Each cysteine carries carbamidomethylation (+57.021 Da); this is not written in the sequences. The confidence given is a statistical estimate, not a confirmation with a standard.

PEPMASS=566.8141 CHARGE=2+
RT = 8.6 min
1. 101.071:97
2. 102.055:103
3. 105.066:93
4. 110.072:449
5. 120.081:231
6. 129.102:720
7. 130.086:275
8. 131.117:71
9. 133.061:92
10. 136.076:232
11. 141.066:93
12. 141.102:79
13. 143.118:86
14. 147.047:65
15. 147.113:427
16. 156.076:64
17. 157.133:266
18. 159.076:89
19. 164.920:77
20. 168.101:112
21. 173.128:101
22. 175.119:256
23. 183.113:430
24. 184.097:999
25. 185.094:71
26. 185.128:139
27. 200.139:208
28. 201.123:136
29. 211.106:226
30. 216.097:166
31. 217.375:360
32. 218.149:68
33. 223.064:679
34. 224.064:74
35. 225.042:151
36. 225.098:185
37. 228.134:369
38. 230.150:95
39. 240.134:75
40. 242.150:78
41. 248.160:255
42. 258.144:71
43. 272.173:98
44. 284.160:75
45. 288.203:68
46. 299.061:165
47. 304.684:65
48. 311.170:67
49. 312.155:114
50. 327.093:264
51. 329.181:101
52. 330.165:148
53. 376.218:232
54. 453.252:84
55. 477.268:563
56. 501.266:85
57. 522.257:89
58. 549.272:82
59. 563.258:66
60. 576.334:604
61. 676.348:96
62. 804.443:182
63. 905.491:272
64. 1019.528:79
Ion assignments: 147.113: y1 | 248.160: y2 | 376.218: y4 | 477.268: y5 | 576.334: y6 | 804.443: y7 | 905.491: y8 | 453.252: y8++ | 1019.528: y9 | 228.134: b2 | 329.181: b3 | 129.102: y1-H2O | 130.086: y1-NH3 | 230.150: y2-H2O | 501.266: y9-H2O++ | 211.106: b2-NH3 | 311.170: b3-H2O | 312.155: b3-NH3 | 200.139: a2 | 240.134: internal-VTG-H2O | 258.144: internal-VTG
Top candidate: LNTK[Succinyl]VTGATK
Assignment confidence: confident, 99%
Modified residues: succinylation on K4
Theoretical neutral mass: 1131.6136 Da
Explained intensity: 41%
Bonds covered: 8 of 9
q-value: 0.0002
Protein: Dihydrolipoyl dehydrogenase, mitochondrial (Dld, O08749)
Residues: 274-283
Neutral mass: 1131.614 Da

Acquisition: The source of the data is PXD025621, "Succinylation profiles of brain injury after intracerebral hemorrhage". Taxonomy: Mus musculus. Sample details: strain: C57BL/6; material: brain tissue; treatment: sham (saline injection); time: 3 days after surgery; extract: succinyllysine-enriched peptides. Protease for the digest: trypsin. These are HCD spectra acquired on Q Exactive HF.